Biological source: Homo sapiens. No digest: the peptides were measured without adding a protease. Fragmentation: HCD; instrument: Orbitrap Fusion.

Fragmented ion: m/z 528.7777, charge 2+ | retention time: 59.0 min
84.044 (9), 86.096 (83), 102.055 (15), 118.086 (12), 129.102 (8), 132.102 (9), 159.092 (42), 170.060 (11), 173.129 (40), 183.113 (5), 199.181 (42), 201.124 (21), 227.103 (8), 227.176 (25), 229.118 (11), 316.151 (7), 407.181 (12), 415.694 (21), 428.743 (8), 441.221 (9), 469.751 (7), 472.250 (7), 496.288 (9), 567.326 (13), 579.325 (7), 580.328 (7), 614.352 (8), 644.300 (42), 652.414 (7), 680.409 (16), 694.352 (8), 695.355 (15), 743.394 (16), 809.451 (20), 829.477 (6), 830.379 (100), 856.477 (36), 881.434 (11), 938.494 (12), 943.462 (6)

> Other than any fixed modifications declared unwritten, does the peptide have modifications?
None.

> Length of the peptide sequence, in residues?
9 residues in total.

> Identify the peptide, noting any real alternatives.
LLWGDRPEA
Conf.: confident, 99%

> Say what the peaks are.
84.044 = imm(E-H2O); 86.096 = imm(L/I); 102.055 = imm(E); 159.092 = imm(W); 199.181 = a2; 227.103 = PE internal; 227.176 = b2; 316.151 = y3; 407.181 = y7-NH3 2+; 415.694 = y7 2+; 472.250 = y4; 644.300 = y6; 830.379 = y7; 943.462 = y8
Likely co-fragmented peptide: RLPEAIEEV, 2+, precursor 528.29. Ions: 118.086 = y1; 496.288 = b4; 567.326 = b5; 680.409 = b6; 809.451 = b7; 938.494 = b8